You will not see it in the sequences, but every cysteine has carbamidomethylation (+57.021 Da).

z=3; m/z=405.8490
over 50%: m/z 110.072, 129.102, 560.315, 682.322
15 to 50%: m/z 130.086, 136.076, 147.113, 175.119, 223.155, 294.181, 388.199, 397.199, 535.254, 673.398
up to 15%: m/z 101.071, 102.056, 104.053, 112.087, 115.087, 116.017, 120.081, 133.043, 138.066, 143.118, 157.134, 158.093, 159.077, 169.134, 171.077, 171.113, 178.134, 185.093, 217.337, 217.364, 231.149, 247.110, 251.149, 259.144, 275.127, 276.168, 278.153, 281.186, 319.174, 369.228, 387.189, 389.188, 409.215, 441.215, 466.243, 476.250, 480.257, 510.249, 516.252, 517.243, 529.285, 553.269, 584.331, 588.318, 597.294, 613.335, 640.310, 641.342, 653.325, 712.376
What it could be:
1. KADGSCSTDFK, fairly confident
Modifications: only the fixed ones; Molecular formula: C49H78N14O20S; Explained intensity: 26%; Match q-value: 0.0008; Protein match: Inositol-trisphosphate 3-kinase A (ITPKA, P23677); Residues: 337-347; Precursor neutral mass: 1214.525 Da
Marked peaks:
y(1)-H2O: 129.102
y(1): 147.113
y(1)-NH3: 130.086
y(2): 294.181
imm. F: 120.081
imm. C(cam): 133.043
y(5): 597.294
b(5)-H2O: 441.215
y(4): 510.249
y(3): 409.215

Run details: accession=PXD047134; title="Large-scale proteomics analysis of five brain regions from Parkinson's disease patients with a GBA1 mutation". Source species: Homo sapiens. Sample details: material: brain tissue; clinical group: idiopathic Parkinson's disease. Enzyme: trypsin. Fragmentation by HCD; spectra measured on Q Exactive HF.